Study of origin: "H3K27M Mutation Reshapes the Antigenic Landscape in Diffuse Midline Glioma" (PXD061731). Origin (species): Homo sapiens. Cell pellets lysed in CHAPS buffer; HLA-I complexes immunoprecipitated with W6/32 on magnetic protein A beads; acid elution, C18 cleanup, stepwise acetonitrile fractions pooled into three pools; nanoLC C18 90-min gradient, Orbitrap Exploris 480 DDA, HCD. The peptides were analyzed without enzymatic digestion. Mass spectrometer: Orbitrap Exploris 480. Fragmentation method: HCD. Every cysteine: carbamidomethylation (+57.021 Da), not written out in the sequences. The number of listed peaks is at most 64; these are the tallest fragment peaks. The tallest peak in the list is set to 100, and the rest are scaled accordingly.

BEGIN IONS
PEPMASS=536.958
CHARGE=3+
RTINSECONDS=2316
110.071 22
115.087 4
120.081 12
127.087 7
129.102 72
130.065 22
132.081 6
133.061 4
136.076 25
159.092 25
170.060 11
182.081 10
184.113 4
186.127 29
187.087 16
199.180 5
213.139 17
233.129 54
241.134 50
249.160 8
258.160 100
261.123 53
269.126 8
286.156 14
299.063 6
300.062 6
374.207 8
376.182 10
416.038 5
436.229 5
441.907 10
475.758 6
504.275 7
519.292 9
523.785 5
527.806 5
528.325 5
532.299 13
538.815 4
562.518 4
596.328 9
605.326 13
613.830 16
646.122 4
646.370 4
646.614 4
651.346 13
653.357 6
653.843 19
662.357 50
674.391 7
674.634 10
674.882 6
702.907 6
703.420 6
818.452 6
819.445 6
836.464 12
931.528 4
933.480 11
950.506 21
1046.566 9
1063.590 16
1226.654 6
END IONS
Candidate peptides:
1. WVPYINGKFKKDN	confident, 99%
Modified residues: none
Chemical formula: C77H113N19O19
Theoretical neutral mass: 1607.8460 Da
Matched intensity: 57%
Bond coverage: 9 of 12
Species: Homo sapiens
Precursor neutral mass: 1607.852 Da
Fragment annotation: 258.160 is a2, 233.129 is int(PY-CO), 261.123 is int(PY), 662.357 is y11 2+, 159.092 is imm W, 136.076 is imm Y, 950.506 is y8, 653.843 is y11-NH3 2+, 613.830 is y10 2+, 1063.590 is y9, 286.156 is b2, 532.299 is y9 2+, 651.346 is y5, 120.081 is imm F, 836.464 is y7, 933.480 is y8-NH3, 441.907 is y11 3+, 376.182 is y3, 1046.566 is y9-NH3, 519.292 is int(FKKD), 374.207 is int(PYI), 504.275 is y4, 475.758 is y8 2+, 653.357 is y11-H2O 2+, 818.452 is y7-H2O, 1226.654 is y10, 523.785 is y9-NH3 2+, 133.061 is y1